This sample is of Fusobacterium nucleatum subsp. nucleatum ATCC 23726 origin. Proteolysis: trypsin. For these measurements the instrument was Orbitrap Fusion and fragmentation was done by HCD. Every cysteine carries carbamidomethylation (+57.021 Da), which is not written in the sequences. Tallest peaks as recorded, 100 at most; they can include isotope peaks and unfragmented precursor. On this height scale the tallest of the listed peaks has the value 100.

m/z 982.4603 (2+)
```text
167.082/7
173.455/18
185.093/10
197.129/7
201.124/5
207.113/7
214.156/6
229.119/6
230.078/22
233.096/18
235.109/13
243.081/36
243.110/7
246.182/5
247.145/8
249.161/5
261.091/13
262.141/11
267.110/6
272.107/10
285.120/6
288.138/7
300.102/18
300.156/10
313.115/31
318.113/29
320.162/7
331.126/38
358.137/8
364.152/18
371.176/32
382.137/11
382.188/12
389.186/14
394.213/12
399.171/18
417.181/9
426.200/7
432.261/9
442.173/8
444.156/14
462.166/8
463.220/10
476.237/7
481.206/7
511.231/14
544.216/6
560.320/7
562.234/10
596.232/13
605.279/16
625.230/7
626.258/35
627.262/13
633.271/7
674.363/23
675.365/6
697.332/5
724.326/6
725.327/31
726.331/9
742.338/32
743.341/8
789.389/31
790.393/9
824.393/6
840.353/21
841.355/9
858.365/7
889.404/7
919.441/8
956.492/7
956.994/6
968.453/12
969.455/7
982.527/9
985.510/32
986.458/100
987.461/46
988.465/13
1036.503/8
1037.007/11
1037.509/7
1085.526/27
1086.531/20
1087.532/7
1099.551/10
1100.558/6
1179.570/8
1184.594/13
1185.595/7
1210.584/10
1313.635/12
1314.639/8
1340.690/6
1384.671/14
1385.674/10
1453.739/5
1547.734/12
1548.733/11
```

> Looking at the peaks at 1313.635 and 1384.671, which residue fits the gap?
The spacing of 71.036 matches alanine (A), whose residue mass is 71.037.

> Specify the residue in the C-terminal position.
K, that is, lysine.

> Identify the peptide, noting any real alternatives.
EMGVYAEVVPFHEDVDK
Estimated probability: 0.99

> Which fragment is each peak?
- 986.458: y8
- 987.461: y8+i
- 243.081: b2-H2O
- 626.258: int PFHED
- 742.338: y6
- 725.327: int PFHEDV
- 318.113: b3
- 1085.526: y9
- 1086.531: y9+i
- 364.152: int YAE
- 233.096: a2
- 300.102: b3-H2O
- 399.171: b4-H2O
- 605.279: y5
- 1384.671: y12
- 389.186: a4
- 511.231: int PFHE
- 261.091: b2
- 988.465: y8+2i
- 1184.594: y10
- 627.262: int PFHED+i
- 1313.635: y11
- 1547.734: y13
- 382.188: int PFH
- 968.453: y8-H2O
- 382.137: int HED
- 1548.733: y13+i
- 262.141: y2
- 300.156: int AEV
- 562.234: b5-H2O
- 463.220: int VYAE
- 1385.674: y12+i
- 726.331: int PFHEDV+i
- 417.181: b4
- 743.341: y6+i
- 1314.639: y11+i
- 1185.595: y10+i
- 481.206: int HEDV
- 320.162: int GVY
- 1087.532: y9+2i
- 889.404: y7
- 476.237: y4
- 288.138: int MGV
- 633.271: b6-H2O
- 969.455: y8-H2O+i
- 724.326: y6-H2O
Apparently also in the isolation window: DNTMYIQNPVDNQWVK/2 at m/z 982.96, with b2 230.078, y2 246.182, b3 331.126, y3 432.261, b4 462.166, y4 560.320, b5 625.230, y5 674.363, y6 789.389, y8 985.510, y9 1099.551, y11 1340.690